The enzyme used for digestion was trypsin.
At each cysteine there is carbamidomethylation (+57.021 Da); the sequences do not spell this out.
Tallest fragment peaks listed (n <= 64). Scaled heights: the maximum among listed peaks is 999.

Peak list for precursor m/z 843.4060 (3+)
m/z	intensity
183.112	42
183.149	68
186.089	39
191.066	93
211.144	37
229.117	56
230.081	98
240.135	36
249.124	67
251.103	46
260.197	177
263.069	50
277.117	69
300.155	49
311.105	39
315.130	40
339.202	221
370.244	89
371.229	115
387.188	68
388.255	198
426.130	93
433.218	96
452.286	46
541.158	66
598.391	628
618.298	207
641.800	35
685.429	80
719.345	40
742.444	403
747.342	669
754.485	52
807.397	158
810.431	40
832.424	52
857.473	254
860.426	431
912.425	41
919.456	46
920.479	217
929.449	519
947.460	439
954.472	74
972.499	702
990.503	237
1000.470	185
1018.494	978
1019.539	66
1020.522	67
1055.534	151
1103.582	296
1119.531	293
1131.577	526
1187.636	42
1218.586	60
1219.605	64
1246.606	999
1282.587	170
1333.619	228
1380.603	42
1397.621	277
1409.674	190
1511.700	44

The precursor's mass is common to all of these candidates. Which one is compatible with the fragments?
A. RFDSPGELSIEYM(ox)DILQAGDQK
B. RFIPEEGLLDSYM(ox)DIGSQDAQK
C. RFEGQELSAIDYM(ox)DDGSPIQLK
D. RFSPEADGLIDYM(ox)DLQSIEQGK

Answer C: RFEGQELSAIDYM(ox)DDGSPIQLK. b and y ions that find a matching peak: 0 for A, 0 for B, 20 for C and 1 for D.

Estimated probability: 99%
Fragment ions:
183.15 → int. PI-CO
186.09 → int. GQ
211.14 → int. PI
229.12 → int. ID
249.12 → int. FE-CO
260.20 → y2
263.07 → int. M(ox)D
277.12 → int. FE
300.16 → int. AID
311.11 → int. YM(ox)
315.13 → int. EGQ
339.20 → int. PIQ
370.24 → y3-H2O
371.23 → y3-NH3
387.19 → int. SAID
388.26 → y3
426.13 → int. DYM(ox)
433.22 → b3
452.29 → int. PIQL
541.16 → int. DYM(ox)D
598.39 → y5
618.30 → b5
641.80 → y11^2+
685.43 → y6
719.35 → a6
742.44 → y7
747.34 → b6
832.42 → a7
857.47 → y8
860.43 → b7
919.46 → a8
929.45 → b8-H2O
947.46 → b8
972.50 → y9
990.50 → a9
1018.49 → b9
1055.53 → y10-CH4SO
1103.58 → a10
1119.53 → y10
1131.58 → b10
1246.61 → b11
1282.59 → y11
1333.62 → y12-CH4SO
1380.60 → y12-NH3
1397.62 → y12
1409.67 → b12